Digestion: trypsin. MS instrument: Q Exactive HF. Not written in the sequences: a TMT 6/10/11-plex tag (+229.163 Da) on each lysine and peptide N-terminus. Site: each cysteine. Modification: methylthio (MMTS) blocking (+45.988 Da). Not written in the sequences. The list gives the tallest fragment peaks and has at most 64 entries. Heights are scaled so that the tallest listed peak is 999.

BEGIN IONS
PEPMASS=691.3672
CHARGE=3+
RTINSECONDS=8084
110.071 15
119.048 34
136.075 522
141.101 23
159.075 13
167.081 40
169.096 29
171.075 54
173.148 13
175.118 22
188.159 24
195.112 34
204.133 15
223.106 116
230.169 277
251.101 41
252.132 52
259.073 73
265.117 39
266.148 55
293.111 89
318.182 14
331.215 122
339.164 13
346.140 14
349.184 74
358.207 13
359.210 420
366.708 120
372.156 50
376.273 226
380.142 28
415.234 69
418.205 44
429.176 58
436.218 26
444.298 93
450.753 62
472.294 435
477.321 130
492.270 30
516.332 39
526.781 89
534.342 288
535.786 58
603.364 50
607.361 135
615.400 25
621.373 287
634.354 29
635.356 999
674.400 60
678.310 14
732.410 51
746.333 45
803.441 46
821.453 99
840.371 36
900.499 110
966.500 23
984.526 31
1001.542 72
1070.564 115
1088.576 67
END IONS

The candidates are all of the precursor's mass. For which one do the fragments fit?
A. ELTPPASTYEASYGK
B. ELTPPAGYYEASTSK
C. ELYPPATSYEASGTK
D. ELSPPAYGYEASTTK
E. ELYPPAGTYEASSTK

ELYPPATSYEASGTK, option C. The b and y ions that match come to 3 for A, 3 for B, 12 for C, 4 for D and 7 for E.

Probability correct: 99%
Assigned peaks:
376.27,y1
477.32,y2
534.34,y3
621.37,y4
821.45,y6
359.21,b1
472.29,b2
635.36,b3
732.41,b4
900.50,b6
1001.54,b7
1088.58,b8
516.33,y3-H2O
603.36,y4-H2O
674.40,y5-H2O
803.44,y6-H2O
966.50,y7-H2O
1070.56,b8-H2O
331.22,a1
444.30,a2
607.36,a3
141.10,PA-CO internal
159.08,AS internal
169.10,PA internal
195.11,PP internal
223.11,SY-CO internal
251.10,SY internal
265.12,YE-CO internal
266.15,PPA internal
293.11,YE internal
380.14,SYE internal
136.08,imm. Y
230.17,cleaved tag